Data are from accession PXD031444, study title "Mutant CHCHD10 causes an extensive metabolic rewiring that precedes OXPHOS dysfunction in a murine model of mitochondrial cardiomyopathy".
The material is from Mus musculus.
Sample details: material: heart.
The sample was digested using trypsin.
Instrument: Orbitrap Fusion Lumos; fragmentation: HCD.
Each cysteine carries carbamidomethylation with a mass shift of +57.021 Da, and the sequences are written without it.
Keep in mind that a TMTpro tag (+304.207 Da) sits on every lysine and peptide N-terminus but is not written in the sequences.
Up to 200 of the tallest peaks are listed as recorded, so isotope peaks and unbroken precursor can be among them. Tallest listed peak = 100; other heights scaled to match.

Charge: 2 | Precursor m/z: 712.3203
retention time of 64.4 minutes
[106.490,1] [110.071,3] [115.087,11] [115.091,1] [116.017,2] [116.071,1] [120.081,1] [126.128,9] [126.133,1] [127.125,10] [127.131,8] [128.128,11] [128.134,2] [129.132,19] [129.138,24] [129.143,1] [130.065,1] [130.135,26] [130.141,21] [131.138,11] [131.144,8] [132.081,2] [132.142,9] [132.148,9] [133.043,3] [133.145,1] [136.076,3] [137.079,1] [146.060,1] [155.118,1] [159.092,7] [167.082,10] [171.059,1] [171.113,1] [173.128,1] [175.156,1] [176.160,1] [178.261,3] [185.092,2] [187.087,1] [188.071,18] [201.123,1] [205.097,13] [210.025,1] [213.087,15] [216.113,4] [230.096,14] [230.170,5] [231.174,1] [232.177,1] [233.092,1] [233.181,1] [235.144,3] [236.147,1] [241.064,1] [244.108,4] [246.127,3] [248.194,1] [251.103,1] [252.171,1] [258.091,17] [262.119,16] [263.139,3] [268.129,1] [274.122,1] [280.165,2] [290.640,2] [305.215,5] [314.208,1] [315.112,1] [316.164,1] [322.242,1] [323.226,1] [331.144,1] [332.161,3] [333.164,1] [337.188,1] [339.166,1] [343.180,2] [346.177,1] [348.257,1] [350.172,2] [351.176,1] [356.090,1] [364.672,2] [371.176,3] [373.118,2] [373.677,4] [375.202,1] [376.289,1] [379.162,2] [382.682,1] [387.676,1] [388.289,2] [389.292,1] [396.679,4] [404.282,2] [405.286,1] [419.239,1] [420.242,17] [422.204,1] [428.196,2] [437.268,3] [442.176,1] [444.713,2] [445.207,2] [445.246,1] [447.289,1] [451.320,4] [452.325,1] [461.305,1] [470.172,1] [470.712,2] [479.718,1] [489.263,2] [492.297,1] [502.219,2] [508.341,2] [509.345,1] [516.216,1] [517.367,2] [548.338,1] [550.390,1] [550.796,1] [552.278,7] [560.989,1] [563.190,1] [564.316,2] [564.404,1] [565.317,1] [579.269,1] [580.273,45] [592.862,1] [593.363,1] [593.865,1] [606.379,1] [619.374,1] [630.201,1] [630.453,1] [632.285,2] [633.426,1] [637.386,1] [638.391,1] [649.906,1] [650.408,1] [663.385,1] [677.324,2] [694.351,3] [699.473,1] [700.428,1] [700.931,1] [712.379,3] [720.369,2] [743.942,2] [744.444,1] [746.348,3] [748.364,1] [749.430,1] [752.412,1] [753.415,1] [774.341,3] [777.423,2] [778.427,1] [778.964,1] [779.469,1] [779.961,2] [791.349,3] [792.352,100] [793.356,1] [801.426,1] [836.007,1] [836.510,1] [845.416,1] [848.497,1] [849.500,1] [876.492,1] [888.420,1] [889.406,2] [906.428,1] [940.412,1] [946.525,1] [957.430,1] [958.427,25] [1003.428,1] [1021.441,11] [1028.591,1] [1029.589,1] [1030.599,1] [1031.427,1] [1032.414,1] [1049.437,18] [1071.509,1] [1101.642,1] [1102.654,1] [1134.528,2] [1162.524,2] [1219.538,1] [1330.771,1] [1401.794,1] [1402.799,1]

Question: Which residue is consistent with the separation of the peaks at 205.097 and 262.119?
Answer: The gap amounts to 57.022; the matching residue is glycine (G) at residue mass 57.021.

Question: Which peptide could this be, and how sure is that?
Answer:
  DCPDPCIGW (prob. 0.99)

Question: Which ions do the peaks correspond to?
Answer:
- 126.128: reporter
- 126.133: reporter
- 127.125: reporter
- 127.131: reporter
- 128.128: reporter
- 128.134: reporter
- 129.132: reporter
- 129.138: reporter
- 129.143: reporter
- 130.135: reporter
- 130.141: reporter
- 131.138: reporter
- 131.144: reporter
- 132.142: reporter
- 132.148: reporter
- 133.043: imm. C(cam)
- 133.145: reporter
- 159.092: imm. W
- 171.113: int. IG
- 185.092: int. PD-CO
- 187.087: y1-H2O
- 205.097: y1
- 213.087: int. PD
- 230.096: int. CP-CO
- 244.108: y2-H2O
- 246.127: int. CI-CO
- 258.091: int. CP
- 262.119: y2
- 274.122: int. CI
- 305.215: tag ion
- 331.144: int. CIG
- 371.176: int. PCI
- 373.118: int. CPD
- 375.202: y3
- 420.242: b1
- 428.196: int. PCIG
- 470.172: int. CPDP
- 552.278: a2
- 580.273: b2
- 632.285: y5
- 677.324: b3
- 774.341: b4-H2O
- 792.352: b4
- 793.356: b4 M+1
- 889.406: b5
- 1021.441: a6
- 1031.427: b6-H2O
- 1049.437: b6
- 1134.528: a7
- 1162.524: b7
- 1219.538: b8

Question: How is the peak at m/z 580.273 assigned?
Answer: That peak, m/z 580.273, is b2: the first 2 residues (DC), charge 1+.

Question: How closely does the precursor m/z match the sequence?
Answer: Since the calculated m/z is 712.3189, the error works out to +2.0 ppm.